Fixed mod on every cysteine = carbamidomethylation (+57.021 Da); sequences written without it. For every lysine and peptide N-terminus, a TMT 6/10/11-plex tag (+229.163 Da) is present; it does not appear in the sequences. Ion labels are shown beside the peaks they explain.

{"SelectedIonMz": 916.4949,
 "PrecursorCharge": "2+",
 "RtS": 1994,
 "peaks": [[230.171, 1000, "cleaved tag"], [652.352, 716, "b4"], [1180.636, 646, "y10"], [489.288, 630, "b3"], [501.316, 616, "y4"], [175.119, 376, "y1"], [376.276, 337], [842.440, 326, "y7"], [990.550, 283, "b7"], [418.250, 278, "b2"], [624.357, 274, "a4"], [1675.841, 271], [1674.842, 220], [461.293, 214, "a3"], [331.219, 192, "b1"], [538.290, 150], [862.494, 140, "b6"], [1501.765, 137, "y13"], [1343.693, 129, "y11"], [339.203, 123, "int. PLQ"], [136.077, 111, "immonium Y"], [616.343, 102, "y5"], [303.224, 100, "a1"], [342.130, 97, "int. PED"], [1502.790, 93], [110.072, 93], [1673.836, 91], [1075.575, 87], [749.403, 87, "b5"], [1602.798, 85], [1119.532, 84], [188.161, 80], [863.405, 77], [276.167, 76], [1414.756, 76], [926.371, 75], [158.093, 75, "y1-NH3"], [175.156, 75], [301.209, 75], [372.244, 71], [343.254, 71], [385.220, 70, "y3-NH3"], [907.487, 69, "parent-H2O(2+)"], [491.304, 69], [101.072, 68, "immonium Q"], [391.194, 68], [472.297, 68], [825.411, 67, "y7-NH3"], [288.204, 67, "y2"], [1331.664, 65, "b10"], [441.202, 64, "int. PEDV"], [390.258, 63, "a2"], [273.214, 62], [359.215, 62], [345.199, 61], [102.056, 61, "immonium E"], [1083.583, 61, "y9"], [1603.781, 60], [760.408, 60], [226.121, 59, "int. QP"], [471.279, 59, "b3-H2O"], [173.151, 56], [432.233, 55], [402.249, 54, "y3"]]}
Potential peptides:
#1 TSAYPLQPEDVNLR, 99%
Mods: only the fixed ones | Bond coverage: 12 of 13 | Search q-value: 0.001 | Protein match: N-acetylneuraminate-9-phosphate synthase (NANS, Q9NR45) | Termini: one end was not made by the enzyme | Order not fixed by the main ion series: P8-E9

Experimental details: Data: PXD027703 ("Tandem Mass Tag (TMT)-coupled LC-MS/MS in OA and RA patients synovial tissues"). The sample was prepared from Homo sapiens. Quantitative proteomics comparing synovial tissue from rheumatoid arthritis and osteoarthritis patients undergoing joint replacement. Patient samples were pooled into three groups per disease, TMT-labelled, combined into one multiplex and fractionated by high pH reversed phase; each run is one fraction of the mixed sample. Conditions of this sample: run type: fraction series; material: synovial tissue; mixed groups: rheumatoid arthritis pools and osteoarthritis pools; extract: high pH reversed-phase peptide fraction. Protein digestion was performed with trypsin. Measured on Q Exactive (HCD).